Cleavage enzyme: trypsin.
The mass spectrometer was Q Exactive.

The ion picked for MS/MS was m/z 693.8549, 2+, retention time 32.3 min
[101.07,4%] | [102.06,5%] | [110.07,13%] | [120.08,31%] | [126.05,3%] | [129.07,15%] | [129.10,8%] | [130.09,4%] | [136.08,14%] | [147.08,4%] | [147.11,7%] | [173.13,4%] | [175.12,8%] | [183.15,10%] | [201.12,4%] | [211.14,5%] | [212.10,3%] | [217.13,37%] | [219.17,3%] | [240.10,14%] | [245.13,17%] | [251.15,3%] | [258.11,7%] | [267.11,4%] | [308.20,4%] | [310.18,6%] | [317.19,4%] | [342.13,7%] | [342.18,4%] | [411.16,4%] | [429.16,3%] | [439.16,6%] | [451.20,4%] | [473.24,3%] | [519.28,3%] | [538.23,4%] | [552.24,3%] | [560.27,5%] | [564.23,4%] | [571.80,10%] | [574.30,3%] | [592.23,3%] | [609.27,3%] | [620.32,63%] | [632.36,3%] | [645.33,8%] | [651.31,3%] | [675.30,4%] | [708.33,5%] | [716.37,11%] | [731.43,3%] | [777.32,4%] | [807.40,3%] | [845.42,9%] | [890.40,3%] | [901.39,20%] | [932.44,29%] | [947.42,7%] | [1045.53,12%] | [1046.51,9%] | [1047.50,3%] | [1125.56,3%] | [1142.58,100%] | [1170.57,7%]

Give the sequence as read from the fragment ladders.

The precursor at m/z 693.8549, charge 2+, has a neutral mass of 1385.695 Da.

y series, read from the C-terminus, beginning at water plus a proton (19.018):
y1 175.12: +156.10 = R
y3 317.19: +142.07 = a mass that would fit A + A
y5 574.30: +257.11 = perhaps A + W, or E + Q (order unknown)
y6 645.33: +71.03 = A
y7 716.37: +71.04 = A
y8 845.42: +129.05 = E
y9 932.44: +87.02 = S
y10 1045.53: +113.09 = L/I
y11 1142.58: +97.05 = P
Taking the last y ion from MH+ leaves 244.12 = perhaps F + P, or L/I + M (order unknown)

b ladder, starting at 1.007 for a proton, read from the N-terminus:
b2 245.13: +244.12 = perhaps F + P, or L/I + M (order unknown)
b3 342.18: +97.05 = P

What the steps support is [244.12 Da]PLSEAA[257.11 Da][142.07 Da]R; they leave the rest open. Any L could be I.

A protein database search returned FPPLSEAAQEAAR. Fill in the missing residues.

244.12: FP, 244.121 by calculation
257.11: QE, 257.101 by calculation
142.07: AA, 142.074 by calculation
Total: 1385.694 Da calculated, 1385.695 Da from the precursor.

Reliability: 99%
Ions assigned: y11 1142.58, y12^2+ 620.32, a2 217.13, immonium F 120.08, y9 932.44, b2 245.13, internal QE-H2O 240.10, y10 1045.53, y7 716.37, y11^2+ 571.80, internal PL-CO 183.15, y8 845.42, y1 175.12, y6 645.33, internal QE 258.11, immonium E 102.06, internal PL 211.14, internal LS-CO 173.13, immonium Q 101.07, y3 317.19, internal PPL 308.20, b3 342.18, internal LS 201.12, y11-NH3 1125.56, y5 574.30